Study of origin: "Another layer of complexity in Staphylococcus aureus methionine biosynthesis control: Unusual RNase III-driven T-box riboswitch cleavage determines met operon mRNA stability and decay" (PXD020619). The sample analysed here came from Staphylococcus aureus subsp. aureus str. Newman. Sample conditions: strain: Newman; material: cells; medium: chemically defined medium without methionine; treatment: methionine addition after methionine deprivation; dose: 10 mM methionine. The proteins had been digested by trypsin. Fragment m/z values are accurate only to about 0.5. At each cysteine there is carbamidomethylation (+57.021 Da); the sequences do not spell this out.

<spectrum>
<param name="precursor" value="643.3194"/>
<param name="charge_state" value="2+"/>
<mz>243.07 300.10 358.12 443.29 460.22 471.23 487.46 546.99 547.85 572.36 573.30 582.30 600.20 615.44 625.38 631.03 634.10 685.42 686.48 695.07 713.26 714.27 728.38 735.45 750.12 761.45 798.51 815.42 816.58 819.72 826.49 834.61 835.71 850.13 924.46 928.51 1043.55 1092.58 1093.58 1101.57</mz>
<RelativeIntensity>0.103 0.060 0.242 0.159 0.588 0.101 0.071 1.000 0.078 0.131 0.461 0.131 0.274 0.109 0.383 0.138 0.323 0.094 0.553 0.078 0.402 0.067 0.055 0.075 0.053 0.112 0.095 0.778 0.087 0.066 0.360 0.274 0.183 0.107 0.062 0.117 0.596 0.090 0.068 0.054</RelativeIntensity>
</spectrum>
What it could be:
1. LEDIELICDR(+10)	99%
Modified residues: a heavy SILAC label on R10; Chemical formula: C47[13C]6H90N10[15N]4O20S; Share of listed intensity explained: 66%; Bonds covered: 8 of 9; Protein's organism: Staphylococcus aureus; Residues the ladder does not order: L1-E2
Interpreted peaks: 243.07: b2; 300.10: y2; 358.12: b3; 443.29: a4; 460.22: y3; 471.23: b4; 572.36: a5; 573.30: y4; 582.30: b5-H2O; 600.20: b5; 634.10: precursor-H2O^2; 685.42: a6; 686.48: y5; 713.26: b6; 714.27: b6 M+1; 798.51: a7; 815.42: y6; 816.58: y6 M+1; 826.49: b7; 928.51: y7; 1043.55: y8; 1101.57: b9